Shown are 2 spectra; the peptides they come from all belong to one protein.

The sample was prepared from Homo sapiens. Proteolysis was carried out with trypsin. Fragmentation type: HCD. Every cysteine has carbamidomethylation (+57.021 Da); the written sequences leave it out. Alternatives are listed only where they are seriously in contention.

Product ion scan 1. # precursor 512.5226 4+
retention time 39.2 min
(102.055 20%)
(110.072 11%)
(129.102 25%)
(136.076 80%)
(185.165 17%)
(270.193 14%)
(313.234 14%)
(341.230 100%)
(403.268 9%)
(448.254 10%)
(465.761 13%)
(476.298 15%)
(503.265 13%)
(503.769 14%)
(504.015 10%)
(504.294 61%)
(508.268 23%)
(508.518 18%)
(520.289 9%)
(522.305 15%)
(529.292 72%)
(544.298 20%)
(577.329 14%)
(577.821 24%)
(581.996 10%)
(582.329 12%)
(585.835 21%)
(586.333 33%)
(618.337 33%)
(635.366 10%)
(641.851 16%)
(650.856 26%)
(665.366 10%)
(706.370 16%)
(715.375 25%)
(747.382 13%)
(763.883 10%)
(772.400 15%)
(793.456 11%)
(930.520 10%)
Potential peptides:
#1 RLAYNEEQIHKFDKQK (confidence 0.99)
Fragment annotation: {"y3": 403.268, "y5": 665.366, "y6": 793.456, "y7": 930.520, "y7^2": 465.761, "y8^2": 522.305, "y9^2": 586.333, "y10^2": 650.856, "y11^2": 715.375, "y12^2": 772.400, "b2": 270.193, "b3": 341.230, "b4": 504.294, "b5": 618.337, "b6": 747.382, "y1-H2O": 129.102, "y9-H2O^2": 577.329, "y9-NH3^2": 577.821, "y10-H2O^2": 641.851, "y11-H2O^2": 706.370, "y12-NH3^2": 763.883, "a3": 313.234, "a4": 476.298, "parent-NH3^4": 508.268, "imm E": 102.055, "imm H": 110.072, "imm Y": 136.076, "parent-NH3^4 iso1": 508.518}

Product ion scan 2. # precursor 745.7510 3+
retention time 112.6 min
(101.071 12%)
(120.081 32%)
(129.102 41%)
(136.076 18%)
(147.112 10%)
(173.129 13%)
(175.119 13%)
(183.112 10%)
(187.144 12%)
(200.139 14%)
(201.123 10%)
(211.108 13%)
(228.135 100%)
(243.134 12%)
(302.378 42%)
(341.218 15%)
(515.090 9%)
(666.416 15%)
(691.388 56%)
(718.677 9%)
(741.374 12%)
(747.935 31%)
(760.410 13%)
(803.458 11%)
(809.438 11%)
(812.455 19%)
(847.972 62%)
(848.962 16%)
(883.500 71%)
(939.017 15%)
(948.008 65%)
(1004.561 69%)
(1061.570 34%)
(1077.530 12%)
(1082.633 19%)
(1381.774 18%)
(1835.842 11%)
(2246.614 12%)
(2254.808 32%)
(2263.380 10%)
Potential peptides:
#1 INLEAAELGEISDIHTKLLR (confidence 0.99)
Fragment annotation: {"y1": 175.119, "y9": 1082.633, "y12": 1381.774, "y12^2": 691.388, "y13^2": 747.935, "y14^2": 812.455, "y15^2": 847.972, "y16^2": 883.500, "y17^2": 948.008, "y18^2": 1004.561, "y19^2": 1061.570, "b2": 228.135, "b3": 341.218, "b7": 741.374, "y14-H2O^2": 803.458, "y17-H2O^2": 939.017, "b2-NH3": 211.108, "a2": 200.139, "int. IS-CO": 173.129, "int. IS-H2O": 183.112, "int. IS": 201.123, "int. LE": 243.134}

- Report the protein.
  Serine/threonine-protein kinase TBK1 (TBK1, Q9UHD2).

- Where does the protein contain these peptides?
  INLEAAELGEISDIHTKLLR (488-507), RLAYNEEQIHKFDKQK (574-589).

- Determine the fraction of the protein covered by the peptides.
  In residues: 36 of 729, or 5%.